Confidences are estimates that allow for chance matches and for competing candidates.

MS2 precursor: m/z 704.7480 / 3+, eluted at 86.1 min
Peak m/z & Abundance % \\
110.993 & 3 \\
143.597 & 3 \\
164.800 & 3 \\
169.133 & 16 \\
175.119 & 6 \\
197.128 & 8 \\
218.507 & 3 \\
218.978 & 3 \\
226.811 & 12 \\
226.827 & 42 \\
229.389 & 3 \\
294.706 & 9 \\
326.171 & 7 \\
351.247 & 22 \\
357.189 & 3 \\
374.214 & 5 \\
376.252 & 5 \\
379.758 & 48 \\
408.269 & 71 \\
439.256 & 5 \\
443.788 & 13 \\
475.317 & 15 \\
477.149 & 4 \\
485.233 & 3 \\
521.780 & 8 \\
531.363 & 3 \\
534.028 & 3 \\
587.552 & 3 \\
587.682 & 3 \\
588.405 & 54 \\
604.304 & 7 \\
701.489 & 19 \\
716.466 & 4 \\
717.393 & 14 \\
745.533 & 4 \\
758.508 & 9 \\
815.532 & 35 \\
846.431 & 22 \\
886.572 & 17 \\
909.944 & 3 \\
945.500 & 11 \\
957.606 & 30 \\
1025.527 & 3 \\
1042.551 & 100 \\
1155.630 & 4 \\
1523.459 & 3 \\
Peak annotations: 175.119 is y1, 374.214 is y3, 604.304 is y5, 717.393 is y6, 846.431 is y7, 945.500 is y8, 1042.551 is y9, 521.780 is y9(2+), 1155.630 is y10, 376.252 is b1, 475.317 is b2, 588.405 is b3, 701.489 is b4, 758.508 is b5, 815.532 is b6, 886.572 is b7, 957.606 is b8, 357.189 is y3-17, 1025.527 is y9-17, 169.133 is internal PV-28, 197.128 is internal PV, 326.171 is internal PVE, 439.256 is internal IPVE
Proposed peptides:
1. [TMTpro]-AVLLGGAAIPVELTEQAR, 99%
Error: -2.5 ppm
Intensity explained: 60%
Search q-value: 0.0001
Observed mass: 2111.222 Da
Stretches of unproven order: T14-E15, Q16-A17

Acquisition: Protease: trypsin. Spectrometer: Orbitrap Fusion Lumos.